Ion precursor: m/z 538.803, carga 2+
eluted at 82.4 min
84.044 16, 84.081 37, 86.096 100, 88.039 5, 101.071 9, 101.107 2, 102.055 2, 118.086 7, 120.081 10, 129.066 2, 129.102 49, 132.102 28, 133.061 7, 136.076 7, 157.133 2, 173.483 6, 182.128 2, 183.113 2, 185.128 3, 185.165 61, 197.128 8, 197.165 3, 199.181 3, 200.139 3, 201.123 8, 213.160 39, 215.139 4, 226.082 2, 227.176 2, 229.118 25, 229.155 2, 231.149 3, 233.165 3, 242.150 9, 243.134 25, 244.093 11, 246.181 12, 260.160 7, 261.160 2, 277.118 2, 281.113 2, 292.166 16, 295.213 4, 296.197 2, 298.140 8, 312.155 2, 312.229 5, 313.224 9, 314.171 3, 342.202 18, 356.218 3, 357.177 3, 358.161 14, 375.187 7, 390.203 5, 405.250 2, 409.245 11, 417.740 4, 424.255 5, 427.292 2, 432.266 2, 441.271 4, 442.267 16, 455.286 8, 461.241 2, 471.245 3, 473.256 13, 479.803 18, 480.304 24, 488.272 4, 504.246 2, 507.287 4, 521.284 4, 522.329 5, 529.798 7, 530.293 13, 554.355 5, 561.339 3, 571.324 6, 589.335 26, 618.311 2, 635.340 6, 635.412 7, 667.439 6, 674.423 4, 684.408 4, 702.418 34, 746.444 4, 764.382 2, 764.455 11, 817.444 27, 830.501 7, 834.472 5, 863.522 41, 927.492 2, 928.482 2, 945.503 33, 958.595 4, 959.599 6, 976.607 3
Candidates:
1. KALEFLDQL (0.99)
Monoisotopic mass: 1075.5914 Da; Explained intensity: 56%; Backbone bonds with an ion: 7 of 8; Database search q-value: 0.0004; Protein: Condensin-2 complex subunit D3 (NCAPD3, P42695); Residues: 638-646; Organism: Homo sapiens; Precursor neutral mass: 1075.591 Da
Peaks accounted for: 84.044 [Imm-E-H2O], 84.081 [Imm-K-NH3], 86.096 [Imm-L/I], 88.039 [Imm-D], 101.071 [Imm-Q], 101.107 [a1], 102.055 [Imm-E], 120.081 [Imm-F], 132.102 [y1], 157.133 [int AL-CO], 182.128 [b2-H2O], 183.113 [b2-NH3], 185.128 [int AL], 200.139 [b2], 201.123 [int LD-CO], 229.118 [int LD], 233.165 [int FL-CO], 242.150 [y2-H2O], 243.134 [y2-NH3], 244.093 [int DQ], 260.160 [y2], 261.160 [int FL], 277.118 [int EF], 295.213 [b3-H2O], 296.197 [b3-NH3], 313.224 [b3], 314.171 [int ALE], 357.177 [y3-H2O], 358.161 [y3-NH3], 375.187 [y3], 390.203 [int LEF], 424.255 [b4-H2O], 442.267 [b4], 461.241 [int ALEF], 471.245 [y4-NH3], 473.256 [b8++], 488.272 [y4], 504.246 [int FLDQ], 529.798 [precursor-H2O++], 530.293 [precursor-NH3++], 561.339 [a5], 571.324 [b5-H2O], 589.335 [b5], 618.311 [y5-NH3], 635.340 [y5], 674.423 [a6], 684.408 [b6-H2O], 702.418 [b6], 764.382 [y6], 817.444 [b7], 927.492 [b8-H2O], 928.482 [b8-NH3], 945.503 [b8]
Likely interfering peptide: VIVELIYKV/2 at m/z 538.34, with 118.086 [y1], 213.160 [b2], 246.181 [y2], 312.229 [b3], 409.245 [y3], 441.271 [b4], 522.329 [y4], 554.355 [b5], 635.412 [y5], 667.439 [b6], 764.455 [y6], 830.501 [b7], 863.522 [y7], 958.595 [b8], 976.607 [y8]

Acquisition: The sample material stems from Homo sapiens. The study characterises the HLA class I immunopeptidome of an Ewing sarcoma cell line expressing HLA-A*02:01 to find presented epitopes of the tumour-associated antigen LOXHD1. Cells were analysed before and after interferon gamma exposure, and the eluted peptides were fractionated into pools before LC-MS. Experimental condition: run type: fraction series; strain: SK-N-MC expressing HLA-A*02:01; material: cells; health: Ewing sarcoma; treatment: interferon gamma; dose: 100 IU/mL; time: 24 h; extract: HLA class I peptides (bb7.2 immunoprecipitation); fraction: 10. Take into account that no protease digestion was applied to these peptides. Spectra were recorded on Orbitrap Fusion using HCD fragmentation.